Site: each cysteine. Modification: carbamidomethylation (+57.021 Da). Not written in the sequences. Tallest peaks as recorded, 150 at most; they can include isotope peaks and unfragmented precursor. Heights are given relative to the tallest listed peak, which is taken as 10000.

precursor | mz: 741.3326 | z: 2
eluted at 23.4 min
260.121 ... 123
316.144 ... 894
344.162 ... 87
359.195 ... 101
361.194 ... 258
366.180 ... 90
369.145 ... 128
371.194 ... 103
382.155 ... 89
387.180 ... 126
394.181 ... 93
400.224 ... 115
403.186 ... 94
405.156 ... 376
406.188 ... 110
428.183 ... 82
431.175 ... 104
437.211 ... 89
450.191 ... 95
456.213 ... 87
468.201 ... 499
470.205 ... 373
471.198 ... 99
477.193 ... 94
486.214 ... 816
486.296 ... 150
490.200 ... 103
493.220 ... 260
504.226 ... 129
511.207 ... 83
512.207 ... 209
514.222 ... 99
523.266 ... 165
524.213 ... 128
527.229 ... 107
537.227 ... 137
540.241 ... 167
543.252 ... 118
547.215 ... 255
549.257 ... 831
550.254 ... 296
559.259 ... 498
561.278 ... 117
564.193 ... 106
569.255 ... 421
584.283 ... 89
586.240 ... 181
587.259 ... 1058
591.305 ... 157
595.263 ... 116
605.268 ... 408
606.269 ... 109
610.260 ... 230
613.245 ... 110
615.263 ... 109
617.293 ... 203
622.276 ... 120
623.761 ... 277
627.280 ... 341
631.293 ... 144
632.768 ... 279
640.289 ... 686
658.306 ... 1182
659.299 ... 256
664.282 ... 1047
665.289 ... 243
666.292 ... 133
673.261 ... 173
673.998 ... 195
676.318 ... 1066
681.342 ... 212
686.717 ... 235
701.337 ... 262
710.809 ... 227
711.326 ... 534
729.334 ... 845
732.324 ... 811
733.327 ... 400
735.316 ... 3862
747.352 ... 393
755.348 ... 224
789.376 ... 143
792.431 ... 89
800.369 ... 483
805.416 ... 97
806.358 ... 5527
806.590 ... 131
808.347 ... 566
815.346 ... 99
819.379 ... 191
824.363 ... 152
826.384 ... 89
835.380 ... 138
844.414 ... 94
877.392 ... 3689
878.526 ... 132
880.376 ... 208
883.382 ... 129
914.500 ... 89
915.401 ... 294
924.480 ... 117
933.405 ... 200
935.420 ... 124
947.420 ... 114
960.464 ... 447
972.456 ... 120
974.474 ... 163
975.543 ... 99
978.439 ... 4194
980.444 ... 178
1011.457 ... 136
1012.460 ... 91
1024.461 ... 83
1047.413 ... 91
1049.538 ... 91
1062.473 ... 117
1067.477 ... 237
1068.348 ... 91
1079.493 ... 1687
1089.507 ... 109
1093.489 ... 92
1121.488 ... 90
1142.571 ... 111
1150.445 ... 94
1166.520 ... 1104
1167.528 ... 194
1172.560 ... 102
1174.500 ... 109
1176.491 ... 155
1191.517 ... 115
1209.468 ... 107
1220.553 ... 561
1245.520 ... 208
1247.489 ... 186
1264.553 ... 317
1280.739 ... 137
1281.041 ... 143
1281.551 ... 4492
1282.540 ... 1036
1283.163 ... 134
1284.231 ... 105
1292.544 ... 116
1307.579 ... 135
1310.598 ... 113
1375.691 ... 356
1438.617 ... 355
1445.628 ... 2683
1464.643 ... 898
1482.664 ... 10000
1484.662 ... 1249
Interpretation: TVN[+0.9840]STTAAADGMWR - secure
Modified residues: deamidation on N3
Precursor error: -7.4 ppm
Share of listed intensity explained: 51%
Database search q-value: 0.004
Measured neutral mass: 1480.651 Da
Order not fixed by the main ion series: T1-V2, G11-M12
Labelled peaks:
ion	m/z
y2	361.194
y4	549.257
y5	664.282
y6	735.316
y7	806.358
y8	877.392
y9	978.439
y10	1079.493
y10 2+	540.241
y11	1166.520
y12	1281.551
b3	316.144
b4	403.186
b5	504.226
b6	605.268
b7	676.318
b8	747.352
b10	933.405
b12	1121.488
b13	1307.579
y10-NH3	1062.473
y12-NH3 2+	632.768
b5-H2O	486.214
b6-H2O	587.259
b7-H2O	658.306
b7-NH3	659.299
b8-H2O	729.334
b9-H2O	800.369
b10-H2O	915.401
precursor-H2O 2+	732.324
int(N[+0.9840]STT)	405.156
b6 isotope	606.269
y5 isotope	665.289
y5 2nd isotope	666.292
y11 isotope	1167.528

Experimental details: The sample analysed here came from Periconia digitata. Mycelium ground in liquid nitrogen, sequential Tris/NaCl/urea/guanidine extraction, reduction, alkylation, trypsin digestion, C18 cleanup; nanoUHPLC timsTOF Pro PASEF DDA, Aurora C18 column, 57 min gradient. Experimental condition: strain: Y3 (CNCM I-4278); material: mycelium. The digesting enzyme was trypsin. Source instrument: timsTOF Pro.